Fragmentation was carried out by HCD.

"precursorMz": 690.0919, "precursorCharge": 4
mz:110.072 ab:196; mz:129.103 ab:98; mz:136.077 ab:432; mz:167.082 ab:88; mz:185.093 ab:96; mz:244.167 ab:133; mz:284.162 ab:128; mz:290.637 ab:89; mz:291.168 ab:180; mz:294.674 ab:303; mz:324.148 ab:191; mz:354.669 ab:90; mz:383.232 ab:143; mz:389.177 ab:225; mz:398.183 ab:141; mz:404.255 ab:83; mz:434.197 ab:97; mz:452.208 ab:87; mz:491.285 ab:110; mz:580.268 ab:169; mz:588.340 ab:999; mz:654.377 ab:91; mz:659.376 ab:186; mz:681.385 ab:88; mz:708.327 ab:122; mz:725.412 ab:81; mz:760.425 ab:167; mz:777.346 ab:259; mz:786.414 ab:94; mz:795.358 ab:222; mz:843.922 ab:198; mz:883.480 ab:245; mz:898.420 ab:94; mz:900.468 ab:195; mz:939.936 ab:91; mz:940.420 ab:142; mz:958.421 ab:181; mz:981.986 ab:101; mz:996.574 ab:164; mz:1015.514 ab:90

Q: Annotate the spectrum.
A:
291.17 y3 +SGK
404.26 y4 +L
491.29 y5 +S
588.34 y6 +P
294.67 y6(2+)
659.38 y7 +A
760.43 y8 +T
786.41 y17(2+)
843.92 y18(2+) +D
900.47 y19(2+) +L
324.15 b2 +HW
452.21 b3 +Q
580.27 b4 +Q
290.64 b4(2+)
708.33 b5 +Q
354.67 b5(2+)
795.36 b6 +S
398.18 b6(2+)
958.42 b7 +Y
898.42 b16(2+)
129.10 y1-18
434.20 b3-18
777.35 b6-18
389.18 b6-18(2+)
940.42 b7-18
939.94 b17-18(2+)
167.08 int. PS-18
185.09 int. PS
110.07 Imm-H
136.08 Imm-Y

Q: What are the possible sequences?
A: {"HWQQQSYLDSGIHSGATTTAPSLSGK": "confident"}